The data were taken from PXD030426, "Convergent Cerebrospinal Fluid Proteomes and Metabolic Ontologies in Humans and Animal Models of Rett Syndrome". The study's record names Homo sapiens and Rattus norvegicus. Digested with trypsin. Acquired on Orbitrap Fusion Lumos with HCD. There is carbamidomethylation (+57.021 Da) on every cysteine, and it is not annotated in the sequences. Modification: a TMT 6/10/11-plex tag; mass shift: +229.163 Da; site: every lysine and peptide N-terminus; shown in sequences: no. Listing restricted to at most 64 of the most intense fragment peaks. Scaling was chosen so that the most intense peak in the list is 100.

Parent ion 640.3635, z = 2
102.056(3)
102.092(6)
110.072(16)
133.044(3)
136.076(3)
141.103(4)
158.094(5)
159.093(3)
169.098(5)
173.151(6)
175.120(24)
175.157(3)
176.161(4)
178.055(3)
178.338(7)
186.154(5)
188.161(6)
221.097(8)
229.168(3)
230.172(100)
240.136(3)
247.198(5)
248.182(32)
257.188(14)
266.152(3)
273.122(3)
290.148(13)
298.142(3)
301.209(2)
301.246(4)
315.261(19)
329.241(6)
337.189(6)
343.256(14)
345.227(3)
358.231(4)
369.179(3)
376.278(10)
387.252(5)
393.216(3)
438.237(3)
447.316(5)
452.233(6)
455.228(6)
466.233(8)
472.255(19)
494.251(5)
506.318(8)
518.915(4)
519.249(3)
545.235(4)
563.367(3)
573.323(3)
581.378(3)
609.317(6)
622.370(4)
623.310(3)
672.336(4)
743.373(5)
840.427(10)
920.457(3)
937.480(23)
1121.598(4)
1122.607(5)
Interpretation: LPPAAEPAER
Confidence: 0.99
Formula: C54[13C]4H95N14[15N]O17
Error: -0.8 ppm
Cleavages seen: 6 of 9
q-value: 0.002
Neutral mass: 1278.712 Da
Marked peaks: Imm-E at 102.056 | y1-NH3 at 158.094 | y1 at 175.120 | tag ion at 230.172 | PAA internal at 240.136 | PPA internal at 266.152 | AEP internal at 298.142 | a1 at 315.261 | PPAA internal at 337.189 | b1 at 343.256 | PAAE internal at 369.179 | y4-NH3 at 455.228 | PPAAE internal at 466.233 | y4 at 472.255 | y6 at 672.336 | y7 at 743.373 | y8 at 840.427 | y9-NH3 at 920.457 | y9 at 937.480